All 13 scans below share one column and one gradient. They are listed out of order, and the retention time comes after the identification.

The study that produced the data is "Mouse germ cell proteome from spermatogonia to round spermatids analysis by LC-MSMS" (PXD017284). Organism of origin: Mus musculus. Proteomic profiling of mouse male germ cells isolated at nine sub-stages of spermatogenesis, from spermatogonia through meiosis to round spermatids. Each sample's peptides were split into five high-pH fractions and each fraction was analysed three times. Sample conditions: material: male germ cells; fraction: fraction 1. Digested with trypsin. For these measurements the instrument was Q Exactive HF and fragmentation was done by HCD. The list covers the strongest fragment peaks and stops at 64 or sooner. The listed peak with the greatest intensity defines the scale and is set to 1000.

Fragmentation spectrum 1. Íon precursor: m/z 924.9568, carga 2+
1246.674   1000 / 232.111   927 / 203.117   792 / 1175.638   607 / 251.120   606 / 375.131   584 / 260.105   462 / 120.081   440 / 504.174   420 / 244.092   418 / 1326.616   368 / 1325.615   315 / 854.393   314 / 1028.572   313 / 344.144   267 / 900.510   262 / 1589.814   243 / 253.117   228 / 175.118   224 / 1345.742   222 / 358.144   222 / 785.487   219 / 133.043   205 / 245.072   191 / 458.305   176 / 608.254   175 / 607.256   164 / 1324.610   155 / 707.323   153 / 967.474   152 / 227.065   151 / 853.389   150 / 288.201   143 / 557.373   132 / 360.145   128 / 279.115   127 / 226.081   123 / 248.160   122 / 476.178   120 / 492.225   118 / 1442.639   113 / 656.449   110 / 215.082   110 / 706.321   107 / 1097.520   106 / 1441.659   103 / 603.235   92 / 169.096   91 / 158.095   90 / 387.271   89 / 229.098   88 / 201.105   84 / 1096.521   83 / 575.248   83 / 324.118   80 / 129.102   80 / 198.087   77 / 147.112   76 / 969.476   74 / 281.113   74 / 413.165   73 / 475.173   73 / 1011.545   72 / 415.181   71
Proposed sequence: C[+57.0215]VDEVAFQDEVVAVLR
Confidence in the match: 99%
Close rivals: none in contention
Ions assigned:
175.118	y1
288.201	y2
387.271	y3
458.305	y4
557.373	y5
656.449	y6
785.487	y7
900.510	y8
1028.572	y9
1175.638	y10
1246.674	y11
1345.742	y12
1589.814	y14
260.105	b2
375.131	b3
504.174	b4
603.235	b5
158.095	y1-NH3
1011.545	y9-NH3
133.043	a1
232.111	a2
476.178	a4
575.248	a5
244.092	internal-QD
344.144	internal-VDE
415.181	internal-DEVA
120.081	imm(F)
Recorded at 81.2 min

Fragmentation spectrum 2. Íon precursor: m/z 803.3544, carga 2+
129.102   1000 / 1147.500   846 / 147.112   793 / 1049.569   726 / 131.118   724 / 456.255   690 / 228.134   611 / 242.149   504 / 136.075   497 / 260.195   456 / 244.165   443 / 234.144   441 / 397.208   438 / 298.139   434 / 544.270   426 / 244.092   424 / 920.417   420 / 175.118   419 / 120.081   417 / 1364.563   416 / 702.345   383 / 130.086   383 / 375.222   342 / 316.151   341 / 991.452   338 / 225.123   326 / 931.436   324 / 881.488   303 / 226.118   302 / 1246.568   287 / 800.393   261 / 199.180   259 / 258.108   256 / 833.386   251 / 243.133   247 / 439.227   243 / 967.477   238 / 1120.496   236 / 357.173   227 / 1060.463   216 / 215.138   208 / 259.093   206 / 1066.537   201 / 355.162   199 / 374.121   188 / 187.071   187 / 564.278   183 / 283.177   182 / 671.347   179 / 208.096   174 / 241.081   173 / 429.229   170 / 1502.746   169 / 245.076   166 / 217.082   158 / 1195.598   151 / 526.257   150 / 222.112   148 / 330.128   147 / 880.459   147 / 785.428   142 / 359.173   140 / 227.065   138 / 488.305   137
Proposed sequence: LQDEEASMGTFYSK
Confidence in the match: 99%
Close rivals: none in contention
Ions assigned:
147.112	y1
234.144	y2
397.208	y3
544.270	y4
702.345	y6
833.386	y7
920.417	y8
991.452	y9
1120.496	y10
1364.563	y12
242.149	b2
357.173	b3
129.102	y1-H2O
130.086	y1-NH3
526.257	y4-H2O
225.123	b2-NH3
330.128	internal-EEA
374.121	internal-DEE
120.081	imm(F)
136.075	imm(Y)
Probably co-isolated: GGLMVSEMESQPPSR/2 at m/z 802.87, with y1 175.118, b3 228.134, b4 359.173, y4 456.255, y6 671.347, y7 800.393, y9 1060.463, y10 1147.500, y11 1246.568
Recorded at 47.9 min

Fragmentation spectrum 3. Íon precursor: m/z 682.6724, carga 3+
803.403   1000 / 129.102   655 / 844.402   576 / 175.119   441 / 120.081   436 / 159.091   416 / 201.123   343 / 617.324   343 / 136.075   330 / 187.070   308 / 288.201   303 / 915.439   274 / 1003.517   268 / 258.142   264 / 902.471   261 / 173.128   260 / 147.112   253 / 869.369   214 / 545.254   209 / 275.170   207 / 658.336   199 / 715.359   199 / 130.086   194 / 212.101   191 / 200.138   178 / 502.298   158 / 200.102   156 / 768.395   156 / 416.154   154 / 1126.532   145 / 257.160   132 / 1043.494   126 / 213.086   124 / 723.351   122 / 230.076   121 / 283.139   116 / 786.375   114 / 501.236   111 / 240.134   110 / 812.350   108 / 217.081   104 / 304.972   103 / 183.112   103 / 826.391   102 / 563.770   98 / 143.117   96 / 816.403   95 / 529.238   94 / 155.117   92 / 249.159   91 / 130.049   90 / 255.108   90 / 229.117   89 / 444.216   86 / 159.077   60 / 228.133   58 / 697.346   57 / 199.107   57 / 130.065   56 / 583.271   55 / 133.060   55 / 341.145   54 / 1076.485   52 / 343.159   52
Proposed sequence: KASEELGEAQTVWDNLQK
Confidence in the match: 99%
Close rivals: none in contention
Ions assigned:
147.112	y1
275.170	y2
502.298	y4
617.324	y5
803.403	y6
902.471	y7
1003.517	y8
200.138	b2
545.254	b5
658.336	b6
715.359	b7
844.402	b8
915.439	b9
1043.494	b10
129.102	y1-H2O
130.086	y1-NH3
257.160	y2-H2O
258.142	y2-NH3
786.375	y6-NH3
183.112	b2-NH3
697.346	b7-H2O
826.391	b8-H2O
1126.532	b11-H2O
563.770	b11-H2O(2+)
816.403	a8
159.077	internal-AS
173.128	internal-TV-CO
187.070	internal-GE
200.102	internal-AQ
201.123	internal-TV
217.081	internal-SE
228.133	internal-NL
230.076	internal-DN
343.159	internal-DNL
416.154	internal-WDN
529.238	internal-WDNL
159.091	imm(W)
Recorded at 68.4 min

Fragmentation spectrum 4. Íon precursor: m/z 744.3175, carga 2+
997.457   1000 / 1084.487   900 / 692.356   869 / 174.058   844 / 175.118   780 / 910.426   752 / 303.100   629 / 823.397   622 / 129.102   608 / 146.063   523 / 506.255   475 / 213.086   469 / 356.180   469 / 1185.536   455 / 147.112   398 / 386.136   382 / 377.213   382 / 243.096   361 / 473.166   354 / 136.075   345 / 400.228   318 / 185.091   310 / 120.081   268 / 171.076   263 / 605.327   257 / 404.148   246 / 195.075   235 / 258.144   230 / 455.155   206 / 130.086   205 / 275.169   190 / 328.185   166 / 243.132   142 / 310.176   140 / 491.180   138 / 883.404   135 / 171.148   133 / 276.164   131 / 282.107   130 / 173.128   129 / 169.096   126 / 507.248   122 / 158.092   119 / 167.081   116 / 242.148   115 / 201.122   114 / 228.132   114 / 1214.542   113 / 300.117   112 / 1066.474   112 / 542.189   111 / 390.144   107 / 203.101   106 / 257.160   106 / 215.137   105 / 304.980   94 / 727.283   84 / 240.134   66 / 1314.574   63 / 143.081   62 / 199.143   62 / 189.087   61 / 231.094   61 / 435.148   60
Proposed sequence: [+42.0106]-METSSSMSVETTR
Confidence in the match: 99%
Close rivals: none in contention
Ions assigned:
175.118	y1
276.164	y2
377.213	y3
506.255	y4
605.327	y5
692.356	y6
823.397	y7
910.426	y8
997.457	y9
1084.487	y10
1185.536	y11
1314.574	y12
174.058	b1
303.100	b2
404.148	b3
491.180	b4
158.092	y1-NH3
1066.474	y10-H2O
386.136	b3-H2O
473.166	b4-H2O
146.063	a1
171.076	internal-TS-H2O
185.091	internal-TT-H2O
189.087	internal-TS
203.101	internal-TT
Recorded at 43.7 min

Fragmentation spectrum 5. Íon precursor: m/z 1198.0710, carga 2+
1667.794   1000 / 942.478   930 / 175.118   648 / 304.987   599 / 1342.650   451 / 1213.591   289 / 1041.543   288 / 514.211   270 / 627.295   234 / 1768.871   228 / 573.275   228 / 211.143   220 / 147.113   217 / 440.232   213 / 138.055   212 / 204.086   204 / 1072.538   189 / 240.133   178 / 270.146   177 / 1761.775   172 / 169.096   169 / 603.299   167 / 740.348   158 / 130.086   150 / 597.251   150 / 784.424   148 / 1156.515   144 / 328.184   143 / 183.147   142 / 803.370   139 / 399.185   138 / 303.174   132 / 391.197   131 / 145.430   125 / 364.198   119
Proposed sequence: IPATEDTPEVEGDVPELYHQR
Confidence in the match: 99%
Close rivals: none in contention
Ions assigned:
175.118	y1
303.174	y2
440.232	y3
603.299	y4
942.478	y7
1041.543	y8
1213.591	y10
1342.650	y11
1667.794	y14
1768.871	y15
211.143	b2
627.295	b6
183.147	a2
169.096	internal-PA
270.146	internal-PAT
399.185	internal-PATE
514.211	internal-PATED
Recorded at 56.0 min

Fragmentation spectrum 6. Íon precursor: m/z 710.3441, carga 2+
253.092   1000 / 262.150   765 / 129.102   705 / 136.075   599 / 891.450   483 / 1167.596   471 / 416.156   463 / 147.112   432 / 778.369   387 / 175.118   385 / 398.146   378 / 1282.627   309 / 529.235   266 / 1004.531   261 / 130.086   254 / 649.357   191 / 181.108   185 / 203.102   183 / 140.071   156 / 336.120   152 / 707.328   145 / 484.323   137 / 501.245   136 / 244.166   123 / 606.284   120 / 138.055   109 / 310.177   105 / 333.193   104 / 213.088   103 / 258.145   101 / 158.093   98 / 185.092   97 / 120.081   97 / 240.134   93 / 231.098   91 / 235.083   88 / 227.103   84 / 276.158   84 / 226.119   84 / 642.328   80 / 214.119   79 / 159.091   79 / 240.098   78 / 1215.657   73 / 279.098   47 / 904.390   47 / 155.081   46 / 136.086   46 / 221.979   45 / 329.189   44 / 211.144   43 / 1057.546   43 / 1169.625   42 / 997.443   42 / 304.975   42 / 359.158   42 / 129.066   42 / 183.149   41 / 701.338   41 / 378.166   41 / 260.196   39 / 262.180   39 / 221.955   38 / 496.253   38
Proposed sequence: HDYILATASADSR
Confidence in the match: 99%
Close rivals: none in contention
Ions assigned:
175.118	y1
262.150	y2
606.284	y6
707.328	y7
778.369	y8
891.450	y9
1004.531	y10
1167.596	y11
1282.627	y12
253.092	b2
416.156	b3
529.235	b4
642.328	b5
158.093	y1-NH3
235.083	b2-H2O
398.146	b3-H2O
501.245	a4
701.338	precursor-H2O(2+)
279.098	internal-DY
136.075	imm(Y)
Recorded at 35.2 min

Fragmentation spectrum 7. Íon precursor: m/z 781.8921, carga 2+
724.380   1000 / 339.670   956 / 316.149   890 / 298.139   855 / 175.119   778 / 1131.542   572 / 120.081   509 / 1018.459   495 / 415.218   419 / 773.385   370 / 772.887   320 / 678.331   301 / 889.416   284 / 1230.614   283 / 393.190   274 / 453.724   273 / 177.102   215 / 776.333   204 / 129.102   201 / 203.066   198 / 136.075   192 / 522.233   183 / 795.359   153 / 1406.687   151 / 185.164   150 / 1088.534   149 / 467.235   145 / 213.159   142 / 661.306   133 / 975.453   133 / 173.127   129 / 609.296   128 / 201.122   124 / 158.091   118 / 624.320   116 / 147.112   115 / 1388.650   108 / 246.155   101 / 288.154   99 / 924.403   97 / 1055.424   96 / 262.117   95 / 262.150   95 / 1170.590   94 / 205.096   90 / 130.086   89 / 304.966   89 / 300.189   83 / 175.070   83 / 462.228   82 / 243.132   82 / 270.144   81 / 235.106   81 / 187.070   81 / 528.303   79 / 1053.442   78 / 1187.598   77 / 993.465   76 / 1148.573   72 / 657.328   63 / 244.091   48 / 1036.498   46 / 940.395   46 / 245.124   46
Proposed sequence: DSIVLELDREMSR
Confidence in the match: 99%
Close rivals: none in contention
Ions assigned:
175.119	y1
262.150	y2
393.190	y3
522.233	y4
678.331	y5
453.724	y7(2+)
1148.573	y9
624.320	y10(2+)
724.380	y12(2+)
203.066	b2
316.149	b3
415.218	b4
528.303	b5
1170.590	b10
1388.650	b12
158.091	y1-NH3
245.124	y2-NH3
661.306	y5-NH3
776.333	y6-NH3
889.416	y7-NH3
1018.459	y8-NH3
1131.542	y9-NH3
1230.614	y10-NH3
298.139	b3-H2O
175.070	a2
288.154	a3
772.887	precursor-H2O(2+)
773.385	precursor-NH3(2+)
173.127	internal-SI-CO
185.164	internal-IV-CO
201.122	internal-SI
213.159	internal-IV
243.132	internal-LE
300.189	internal-SIV
Recorded at 75.8 min

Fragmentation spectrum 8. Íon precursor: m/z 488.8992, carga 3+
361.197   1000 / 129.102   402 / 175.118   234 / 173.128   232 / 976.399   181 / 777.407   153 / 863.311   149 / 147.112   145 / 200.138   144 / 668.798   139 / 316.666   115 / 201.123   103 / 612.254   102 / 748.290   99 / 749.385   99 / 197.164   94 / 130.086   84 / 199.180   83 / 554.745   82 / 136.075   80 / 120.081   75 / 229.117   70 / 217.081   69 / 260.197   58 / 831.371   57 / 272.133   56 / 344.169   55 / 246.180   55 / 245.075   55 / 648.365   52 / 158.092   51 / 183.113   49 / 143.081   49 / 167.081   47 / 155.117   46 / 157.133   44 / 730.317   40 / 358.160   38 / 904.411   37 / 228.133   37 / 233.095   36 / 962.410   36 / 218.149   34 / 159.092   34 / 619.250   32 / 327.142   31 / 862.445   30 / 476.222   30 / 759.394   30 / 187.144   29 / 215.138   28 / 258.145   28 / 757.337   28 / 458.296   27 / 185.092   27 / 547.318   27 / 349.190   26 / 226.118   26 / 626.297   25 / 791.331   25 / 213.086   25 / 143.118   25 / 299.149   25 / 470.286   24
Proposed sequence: KLDEMTDRDWR
Confidence in the match: 99%
Close rivals: none in contention
Ions assigned:
175.118	y1
361.197	y2
476.222	y3
316.666	y4(2+)
554.745	y8(2+)
612.254	y9(2+)
668.798	y10(2+)
158.092	y1-NH3
344.169	y2-NH3
730.317	y5-NH3
831.371	y6-NH3
962.410	y7-NH3
358.160	internal-LDE
159.092	imm(W)
Recorded at 32.0 min

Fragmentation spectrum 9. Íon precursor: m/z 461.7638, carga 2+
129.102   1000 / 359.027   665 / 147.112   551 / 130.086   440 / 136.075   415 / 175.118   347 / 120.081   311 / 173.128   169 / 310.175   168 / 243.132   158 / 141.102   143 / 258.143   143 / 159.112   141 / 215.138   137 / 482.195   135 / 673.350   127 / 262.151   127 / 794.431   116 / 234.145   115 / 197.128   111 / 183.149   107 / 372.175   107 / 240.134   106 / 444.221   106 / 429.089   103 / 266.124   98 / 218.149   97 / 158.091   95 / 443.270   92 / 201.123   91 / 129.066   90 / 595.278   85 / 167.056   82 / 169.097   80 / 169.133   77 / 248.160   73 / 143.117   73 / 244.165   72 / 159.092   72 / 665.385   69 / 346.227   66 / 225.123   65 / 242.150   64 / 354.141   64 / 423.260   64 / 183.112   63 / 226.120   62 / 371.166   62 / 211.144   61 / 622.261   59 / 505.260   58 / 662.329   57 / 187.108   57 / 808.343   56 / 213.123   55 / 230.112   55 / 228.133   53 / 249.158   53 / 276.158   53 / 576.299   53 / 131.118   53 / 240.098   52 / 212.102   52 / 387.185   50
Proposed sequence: KELELYK
Confidence in the match: 99%
Close rivals: none in contention
Ions assigned:
147.112	y1
310.175	y2
423.260	y3
665.385	y5
794.431	y6
258.143	b2
129.102	y1-H2O
130.086	y1-NH3
240.134	b2-H2O
372.175	internal-ELE
136.075	imm(Y)
Recorded at 24.4 min

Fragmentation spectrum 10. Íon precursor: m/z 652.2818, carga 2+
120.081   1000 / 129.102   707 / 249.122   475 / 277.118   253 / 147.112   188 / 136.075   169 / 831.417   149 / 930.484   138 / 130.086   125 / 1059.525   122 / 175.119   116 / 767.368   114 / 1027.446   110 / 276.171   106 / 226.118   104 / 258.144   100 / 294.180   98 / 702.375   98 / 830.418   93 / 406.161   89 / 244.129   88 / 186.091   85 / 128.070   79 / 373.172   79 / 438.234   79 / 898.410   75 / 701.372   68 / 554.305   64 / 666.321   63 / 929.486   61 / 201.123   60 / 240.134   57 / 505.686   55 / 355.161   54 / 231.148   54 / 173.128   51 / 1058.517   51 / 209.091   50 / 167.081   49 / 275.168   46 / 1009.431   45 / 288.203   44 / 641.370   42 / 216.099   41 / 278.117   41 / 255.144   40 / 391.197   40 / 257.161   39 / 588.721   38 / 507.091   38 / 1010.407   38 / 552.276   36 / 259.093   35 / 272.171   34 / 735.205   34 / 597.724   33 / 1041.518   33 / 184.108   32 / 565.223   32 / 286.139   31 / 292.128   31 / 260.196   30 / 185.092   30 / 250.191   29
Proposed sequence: FEEMTNNYQK
Confidence in the match: 99%
Close rivals: none in contention
Ions assigned:
147.112	y1
275.168	y2
438.234	y3
552.276	y4
666.321	y5
767.368	y6
898.410	y7
1027.446	y8
277.118	b2
406.161	b3
129.102	y1-H2O
130.086	y1-NH3
257.161	y2-H2O
258.144	y2-NH3
1009.431	y8-H2O
249.122	a2
216.099	internal-TN
259.093	internal-EE
292.128	internal-YQ
120.081	imm(F)
136.075	imm(Y)
Probably co-isolated: DKEVEFGGPAPR/2 at m/z 651.32, with y1 175.119, b2 244.129, y2 272.171, b3 373.172, y6 554.305, y7 701.372, y8 830.418, y9 929.486
Recorded at 28.4 min

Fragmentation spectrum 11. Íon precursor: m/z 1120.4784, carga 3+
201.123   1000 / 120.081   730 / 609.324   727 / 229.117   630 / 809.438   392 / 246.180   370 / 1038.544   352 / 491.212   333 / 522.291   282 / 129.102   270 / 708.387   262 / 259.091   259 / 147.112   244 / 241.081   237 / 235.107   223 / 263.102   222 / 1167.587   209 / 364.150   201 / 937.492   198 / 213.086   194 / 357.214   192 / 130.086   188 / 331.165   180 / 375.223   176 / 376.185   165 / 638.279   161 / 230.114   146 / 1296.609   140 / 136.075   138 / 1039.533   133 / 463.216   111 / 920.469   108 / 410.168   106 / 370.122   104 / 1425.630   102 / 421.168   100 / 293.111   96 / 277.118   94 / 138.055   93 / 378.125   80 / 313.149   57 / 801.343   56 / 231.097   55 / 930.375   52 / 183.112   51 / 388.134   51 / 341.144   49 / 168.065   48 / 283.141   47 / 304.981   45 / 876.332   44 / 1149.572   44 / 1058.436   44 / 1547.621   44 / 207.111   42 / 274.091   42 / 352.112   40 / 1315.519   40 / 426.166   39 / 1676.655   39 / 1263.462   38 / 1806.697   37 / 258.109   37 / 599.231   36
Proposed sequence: DLFDFYEQMDKDEEEEEETQTVSFEVK
Confidence in the match: 99%
Close rivals: none in contention
Ions assigned:
147.112	y1
246.180	y2
375.223	y3
522.291	y4
609.324	y5
708.387	y6
809.438	y7
937.492	y8
1038.544	y9
1167.587	y10
229.117	b2
376.185	b3
491.212	b4
638.279	b5
801.343	b6
930.375	b7
1058.436	b8
1547.621	b12
129.102	y1-H2O
130.086	y1-NH3
357.214	y3-H2O
920.469	y8-NH3
1149.572	y10-H2O
201.123	a2
463.216	a4
207.111	internal-SF-CO
213.086	internal-ET-H2O
230.114	internal-TQ
231.097	internal-ET
235.107	internal-SF
241.081	internal-EE-H2O
258.109	internal-EQ
259.091	internal-EE
263.102	internal-FD
277.118	internal-FE
293.111	internal-YE
364.150	internal-SFE
370.122	internal-EEE-H2O
388.134	internal-EEE
410.168	internal-FDF
421.168	internal-YEQ
426.166	internal-DFY
120.081	imm(F)
136.075	imm(Y)
Recorded at 82.9 min

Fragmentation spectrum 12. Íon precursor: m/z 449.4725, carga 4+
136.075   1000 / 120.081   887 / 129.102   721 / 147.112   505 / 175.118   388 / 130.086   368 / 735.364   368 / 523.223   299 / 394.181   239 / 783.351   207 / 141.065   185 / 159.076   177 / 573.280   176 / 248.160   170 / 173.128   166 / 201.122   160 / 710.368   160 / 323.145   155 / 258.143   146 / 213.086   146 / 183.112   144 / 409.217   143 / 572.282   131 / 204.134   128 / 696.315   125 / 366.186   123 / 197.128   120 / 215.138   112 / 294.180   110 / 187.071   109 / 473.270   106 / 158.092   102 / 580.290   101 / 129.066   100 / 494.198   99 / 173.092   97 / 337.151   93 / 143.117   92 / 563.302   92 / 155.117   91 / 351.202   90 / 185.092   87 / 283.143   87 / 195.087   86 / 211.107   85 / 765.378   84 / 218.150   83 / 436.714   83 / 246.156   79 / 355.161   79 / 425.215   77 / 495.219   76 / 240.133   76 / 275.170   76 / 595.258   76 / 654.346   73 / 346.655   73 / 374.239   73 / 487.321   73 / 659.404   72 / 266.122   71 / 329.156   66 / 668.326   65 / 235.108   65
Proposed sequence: HGAGAEISTVHPEQYAK
Confidence in the match: 99%
Close rivals: none in contention
Ions assigned:
147.112	y1
218.150	y2
735.364	y6
436.714	y7(2+)
580.290	y10(2+)
765.378	y14(2+)
195.087	b2
266.122	b3
323.145	b4
394.181	b5
523.223	b6
129.102	y1-H2O
130.086	y1-NH3
201.122	y2-NH3
366.186	a5
337.151	internal-PEQ-H2O
355.161	internal-PEQ
425.215	internal-STVH
136.075	imm(Y)
Recorded at 28.5 min

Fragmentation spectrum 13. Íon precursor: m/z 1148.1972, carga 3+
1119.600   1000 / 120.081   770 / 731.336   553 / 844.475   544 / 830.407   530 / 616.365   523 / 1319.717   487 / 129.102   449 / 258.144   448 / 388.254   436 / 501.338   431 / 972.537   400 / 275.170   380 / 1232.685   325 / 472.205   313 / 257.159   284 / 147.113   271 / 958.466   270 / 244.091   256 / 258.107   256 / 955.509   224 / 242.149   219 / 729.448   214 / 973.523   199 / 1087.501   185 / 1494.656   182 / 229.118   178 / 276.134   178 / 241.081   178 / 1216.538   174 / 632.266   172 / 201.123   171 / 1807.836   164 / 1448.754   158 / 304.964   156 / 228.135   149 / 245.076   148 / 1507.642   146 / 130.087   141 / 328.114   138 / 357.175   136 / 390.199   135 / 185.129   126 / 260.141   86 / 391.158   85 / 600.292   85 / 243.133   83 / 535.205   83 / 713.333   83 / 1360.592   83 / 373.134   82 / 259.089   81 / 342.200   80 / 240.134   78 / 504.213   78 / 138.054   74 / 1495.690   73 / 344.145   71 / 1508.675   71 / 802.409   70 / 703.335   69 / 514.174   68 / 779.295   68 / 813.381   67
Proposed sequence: MKEDQVVQEESGFQDDEESLFQDIDLLQK
Confidence in the match: 99%
Close rivals: none in contention
Ions assigned:
147.113	y1
275.170	y2
388.254	y3
501.338	y4
616.365	y5
729.448	y6
844.475	y7
972.537	y8
1119.600	y9
1232.685	y10
1319.717	y11
1448.754	y12
1807.836	y15
260.141	b2
504.213	b4
632.266	b5
731.336	b6
830.407	b7
958.466	b8
1087.501	b9
1216.538	b10
1360.592	b12
129.102	y1-H2O
130.087	y1-NH3
257.159	y2-H2O
258.144	y2-NH3
955.509	y8-NH3
713.333	b6-H2O
813.381	b7-NH3
802.409	a7
201.123	internal-SL
228.135	internal-QV
229.118	internal-DI
241.081	internal-EE-H2O
242.149	internal-LQ
244.091	internal-DQ
245.076	internal-ED
258.107	internal-QE
259.089	internal-EE
276.134	internal-FQ
342.200	internal-IDL
344.145	internal-DID
357.175	internal-VQE
373.134	internal-EDQ
391.158	internal-FQD
472.205	internal-EDQV
120.081	imm(F)
Recorded at 83.2 min